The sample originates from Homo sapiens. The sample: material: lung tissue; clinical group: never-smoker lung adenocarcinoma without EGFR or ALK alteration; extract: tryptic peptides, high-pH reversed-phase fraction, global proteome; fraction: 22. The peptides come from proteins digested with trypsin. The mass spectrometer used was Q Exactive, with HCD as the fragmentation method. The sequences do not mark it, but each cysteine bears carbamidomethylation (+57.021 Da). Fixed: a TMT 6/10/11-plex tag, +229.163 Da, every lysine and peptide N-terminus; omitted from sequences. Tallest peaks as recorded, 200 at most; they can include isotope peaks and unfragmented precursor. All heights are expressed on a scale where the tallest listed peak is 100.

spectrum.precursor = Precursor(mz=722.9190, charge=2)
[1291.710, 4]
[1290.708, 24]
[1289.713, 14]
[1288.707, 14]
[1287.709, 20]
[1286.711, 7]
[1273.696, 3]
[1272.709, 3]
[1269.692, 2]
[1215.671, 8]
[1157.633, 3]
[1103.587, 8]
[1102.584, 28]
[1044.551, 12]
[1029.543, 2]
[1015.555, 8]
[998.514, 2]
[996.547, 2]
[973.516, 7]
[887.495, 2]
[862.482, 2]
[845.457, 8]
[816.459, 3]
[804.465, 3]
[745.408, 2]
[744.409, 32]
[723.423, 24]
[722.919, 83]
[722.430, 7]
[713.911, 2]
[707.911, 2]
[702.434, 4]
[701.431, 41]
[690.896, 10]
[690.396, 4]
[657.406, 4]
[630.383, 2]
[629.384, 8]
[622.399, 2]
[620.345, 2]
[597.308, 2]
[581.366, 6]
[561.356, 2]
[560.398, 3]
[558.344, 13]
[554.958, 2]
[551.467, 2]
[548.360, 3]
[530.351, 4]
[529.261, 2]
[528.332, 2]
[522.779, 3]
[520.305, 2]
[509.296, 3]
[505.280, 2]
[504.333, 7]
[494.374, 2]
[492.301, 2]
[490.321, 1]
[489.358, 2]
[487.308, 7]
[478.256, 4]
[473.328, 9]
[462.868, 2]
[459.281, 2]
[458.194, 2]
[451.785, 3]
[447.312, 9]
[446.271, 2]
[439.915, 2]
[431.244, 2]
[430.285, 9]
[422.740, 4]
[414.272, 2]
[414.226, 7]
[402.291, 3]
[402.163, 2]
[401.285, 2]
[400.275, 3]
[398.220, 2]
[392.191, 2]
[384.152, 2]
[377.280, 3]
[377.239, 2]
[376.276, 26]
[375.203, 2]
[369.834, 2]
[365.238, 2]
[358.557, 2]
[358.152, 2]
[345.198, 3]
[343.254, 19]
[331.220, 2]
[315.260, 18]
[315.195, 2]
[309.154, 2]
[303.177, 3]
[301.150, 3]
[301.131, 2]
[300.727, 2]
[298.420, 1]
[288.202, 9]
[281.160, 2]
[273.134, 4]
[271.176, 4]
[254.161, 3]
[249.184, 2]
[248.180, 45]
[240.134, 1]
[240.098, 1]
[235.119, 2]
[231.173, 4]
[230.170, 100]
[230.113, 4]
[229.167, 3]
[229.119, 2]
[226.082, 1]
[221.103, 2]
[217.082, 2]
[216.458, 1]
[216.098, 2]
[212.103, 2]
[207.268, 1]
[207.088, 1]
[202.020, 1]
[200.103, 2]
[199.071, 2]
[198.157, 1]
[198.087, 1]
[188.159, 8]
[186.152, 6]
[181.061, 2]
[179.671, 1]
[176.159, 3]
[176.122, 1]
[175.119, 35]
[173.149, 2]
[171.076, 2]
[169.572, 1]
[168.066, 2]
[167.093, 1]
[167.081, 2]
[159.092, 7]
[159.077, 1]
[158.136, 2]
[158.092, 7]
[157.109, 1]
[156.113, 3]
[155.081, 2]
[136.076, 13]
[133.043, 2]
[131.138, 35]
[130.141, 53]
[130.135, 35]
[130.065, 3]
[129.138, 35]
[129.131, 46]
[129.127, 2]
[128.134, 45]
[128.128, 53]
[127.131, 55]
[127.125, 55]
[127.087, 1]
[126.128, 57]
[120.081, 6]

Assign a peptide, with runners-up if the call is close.
LSGAADTQALLR
Probability correct: 99%

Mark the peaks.
reporter ion (126.128); reporter ion (127.125); reporter ion (127.131); reporter ion (128.128); reporter ion (128.134); reporter ion (129.127); reporter ion (129.131); reporter ion (129.138); reporter ion (130.135); reporter ion (130.141); reporter ion (131.138); y1-H2O (157.109); y1-NH3 (158.092); y1 (175.119); y1 M+1 (176.122); internal-SGA-H2O (198.087); internal-GAA (200.103); internal-SGA (216.098); intact tag (230.170); intact tag M+1 (231.173); y2-NH3 (271.176); y2 (288.202); internal-TQA (301.150); a1 (315.260); b1 (343.254); y3 (401.285); a2 (402.291); b2 (430.285); b3 (487.308); a4 (530.351); b4 (558.344); b5 (629.384); b5 M+1 (630.383); y6 (701.431); y6 M+1 (702.434); p-H2O^2+ (713.911); p^2+ (722.919); p^2+ M+1 (723.423); b6 (744.409); b6 M+1 (745.408); y7 (816.459); b7 (845.457); y8 (887.495); b8 (973.516); y10 (1015.555); b9 (1044.551); y11 (1102.584); y11 M+1 (1103.587); b10 (1157.633)